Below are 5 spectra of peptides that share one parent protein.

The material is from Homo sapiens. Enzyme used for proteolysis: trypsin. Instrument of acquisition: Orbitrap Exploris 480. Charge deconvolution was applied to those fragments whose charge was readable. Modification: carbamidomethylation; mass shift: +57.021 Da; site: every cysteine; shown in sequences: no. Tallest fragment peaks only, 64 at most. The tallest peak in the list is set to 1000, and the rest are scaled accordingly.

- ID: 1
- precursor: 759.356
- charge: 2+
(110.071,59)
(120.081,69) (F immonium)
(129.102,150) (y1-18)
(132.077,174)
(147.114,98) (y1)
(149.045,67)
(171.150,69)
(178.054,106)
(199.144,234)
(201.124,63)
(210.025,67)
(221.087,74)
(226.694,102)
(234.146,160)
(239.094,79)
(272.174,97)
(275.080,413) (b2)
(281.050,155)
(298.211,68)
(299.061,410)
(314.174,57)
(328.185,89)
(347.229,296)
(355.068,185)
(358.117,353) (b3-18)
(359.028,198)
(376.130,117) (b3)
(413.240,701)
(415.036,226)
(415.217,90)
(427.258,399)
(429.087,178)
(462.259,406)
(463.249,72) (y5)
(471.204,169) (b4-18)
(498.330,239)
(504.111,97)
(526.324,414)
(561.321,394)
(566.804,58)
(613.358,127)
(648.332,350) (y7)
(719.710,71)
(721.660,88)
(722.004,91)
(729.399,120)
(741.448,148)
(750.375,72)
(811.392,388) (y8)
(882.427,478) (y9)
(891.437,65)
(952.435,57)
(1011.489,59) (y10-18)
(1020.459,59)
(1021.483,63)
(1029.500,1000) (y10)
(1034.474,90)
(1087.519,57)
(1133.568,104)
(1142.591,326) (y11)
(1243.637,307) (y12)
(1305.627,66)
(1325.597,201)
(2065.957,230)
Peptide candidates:
- NCTIFAYGQTGTGK, 99%

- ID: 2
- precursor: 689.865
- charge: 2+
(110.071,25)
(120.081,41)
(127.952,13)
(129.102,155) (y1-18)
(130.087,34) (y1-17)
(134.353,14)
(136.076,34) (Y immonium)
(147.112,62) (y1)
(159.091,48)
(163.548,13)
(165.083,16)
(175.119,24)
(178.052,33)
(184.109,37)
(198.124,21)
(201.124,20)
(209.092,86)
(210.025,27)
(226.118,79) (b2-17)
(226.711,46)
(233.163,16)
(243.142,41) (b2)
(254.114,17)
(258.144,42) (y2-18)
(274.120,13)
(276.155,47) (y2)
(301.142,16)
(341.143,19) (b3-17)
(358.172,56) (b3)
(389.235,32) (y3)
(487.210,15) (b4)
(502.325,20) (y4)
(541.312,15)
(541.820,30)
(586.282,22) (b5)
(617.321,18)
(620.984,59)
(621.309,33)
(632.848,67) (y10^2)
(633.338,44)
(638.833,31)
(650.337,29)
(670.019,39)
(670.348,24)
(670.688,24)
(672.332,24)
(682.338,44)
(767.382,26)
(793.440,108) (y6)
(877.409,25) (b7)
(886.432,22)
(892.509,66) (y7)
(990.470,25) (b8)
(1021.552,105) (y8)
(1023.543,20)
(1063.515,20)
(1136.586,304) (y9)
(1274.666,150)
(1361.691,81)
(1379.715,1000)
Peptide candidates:
- NKDEVYQILEK, 99%

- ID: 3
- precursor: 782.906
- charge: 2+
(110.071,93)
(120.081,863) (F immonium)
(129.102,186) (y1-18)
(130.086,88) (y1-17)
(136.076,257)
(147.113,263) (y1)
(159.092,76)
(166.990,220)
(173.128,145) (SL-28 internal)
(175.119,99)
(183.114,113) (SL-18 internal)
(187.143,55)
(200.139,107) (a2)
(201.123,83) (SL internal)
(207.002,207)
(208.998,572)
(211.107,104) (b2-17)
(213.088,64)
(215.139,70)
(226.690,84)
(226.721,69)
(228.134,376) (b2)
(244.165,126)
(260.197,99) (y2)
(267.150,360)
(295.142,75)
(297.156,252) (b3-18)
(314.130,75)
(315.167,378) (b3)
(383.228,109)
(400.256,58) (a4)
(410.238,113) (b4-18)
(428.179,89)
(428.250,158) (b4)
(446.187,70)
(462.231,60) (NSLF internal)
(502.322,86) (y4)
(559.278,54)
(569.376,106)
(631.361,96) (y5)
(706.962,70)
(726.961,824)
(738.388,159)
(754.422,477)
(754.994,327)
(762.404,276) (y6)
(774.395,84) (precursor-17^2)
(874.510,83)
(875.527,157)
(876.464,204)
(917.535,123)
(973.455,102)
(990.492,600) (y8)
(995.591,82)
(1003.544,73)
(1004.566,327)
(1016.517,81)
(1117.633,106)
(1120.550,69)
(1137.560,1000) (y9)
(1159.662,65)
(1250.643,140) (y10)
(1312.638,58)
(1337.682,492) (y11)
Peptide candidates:
- LNSLFNNMEELIK, 99%

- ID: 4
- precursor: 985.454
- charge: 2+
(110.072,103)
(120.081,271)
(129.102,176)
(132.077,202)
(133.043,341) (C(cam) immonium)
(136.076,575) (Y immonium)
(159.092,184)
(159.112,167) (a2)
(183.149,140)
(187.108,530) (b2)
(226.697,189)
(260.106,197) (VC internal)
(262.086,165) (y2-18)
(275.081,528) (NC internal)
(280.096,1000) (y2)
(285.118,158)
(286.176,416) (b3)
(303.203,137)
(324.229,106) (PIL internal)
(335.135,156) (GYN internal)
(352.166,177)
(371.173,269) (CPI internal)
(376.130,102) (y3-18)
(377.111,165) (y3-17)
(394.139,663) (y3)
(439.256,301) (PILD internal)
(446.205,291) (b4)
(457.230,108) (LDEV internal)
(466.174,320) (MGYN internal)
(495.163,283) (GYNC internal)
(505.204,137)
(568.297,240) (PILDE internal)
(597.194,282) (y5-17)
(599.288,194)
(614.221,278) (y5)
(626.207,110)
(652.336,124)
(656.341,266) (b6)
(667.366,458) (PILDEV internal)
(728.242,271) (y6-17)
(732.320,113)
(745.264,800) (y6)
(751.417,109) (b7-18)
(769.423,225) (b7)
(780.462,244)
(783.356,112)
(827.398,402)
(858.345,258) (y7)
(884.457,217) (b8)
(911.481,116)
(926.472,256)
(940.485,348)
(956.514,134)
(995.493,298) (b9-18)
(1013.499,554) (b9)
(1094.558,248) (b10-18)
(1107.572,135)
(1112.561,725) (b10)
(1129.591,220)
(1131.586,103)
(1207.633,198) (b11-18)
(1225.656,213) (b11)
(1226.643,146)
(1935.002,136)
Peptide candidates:
- SVVCPILDEVIMGYNCT, 99%

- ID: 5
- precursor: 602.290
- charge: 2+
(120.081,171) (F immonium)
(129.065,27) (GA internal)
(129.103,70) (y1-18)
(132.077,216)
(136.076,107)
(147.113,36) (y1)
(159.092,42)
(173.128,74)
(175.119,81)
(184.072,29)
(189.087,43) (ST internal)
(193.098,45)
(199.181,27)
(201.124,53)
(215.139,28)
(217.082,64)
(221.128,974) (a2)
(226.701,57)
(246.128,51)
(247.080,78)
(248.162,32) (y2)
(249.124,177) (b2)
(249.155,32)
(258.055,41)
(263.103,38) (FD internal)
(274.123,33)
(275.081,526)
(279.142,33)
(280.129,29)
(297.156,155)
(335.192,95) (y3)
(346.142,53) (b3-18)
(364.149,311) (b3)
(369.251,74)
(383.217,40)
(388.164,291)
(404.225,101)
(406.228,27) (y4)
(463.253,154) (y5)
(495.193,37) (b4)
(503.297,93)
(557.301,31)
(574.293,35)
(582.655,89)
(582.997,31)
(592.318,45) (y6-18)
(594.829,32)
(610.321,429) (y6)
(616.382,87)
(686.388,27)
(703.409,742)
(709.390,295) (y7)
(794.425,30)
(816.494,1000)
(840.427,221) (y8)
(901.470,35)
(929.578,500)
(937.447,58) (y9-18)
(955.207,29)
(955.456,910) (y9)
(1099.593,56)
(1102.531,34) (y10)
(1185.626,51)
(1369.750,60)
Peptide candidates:
- TFDMVFGASTK, 99%

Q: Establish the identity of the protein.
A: Kinesin-like protein KIF11 (KIF11, P52732).

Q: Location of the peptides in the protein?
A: TFDMVFGASTK (67-77), SVVCPILDEVIMGYNCT (84-100), NCTIFAYGQTGTGK (98-111), NKDEVYQILEK (206-216), LNSLFNNMEELIK (538-550).

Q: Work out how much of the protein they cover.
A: 63 of 1056 residues; coverage 6%.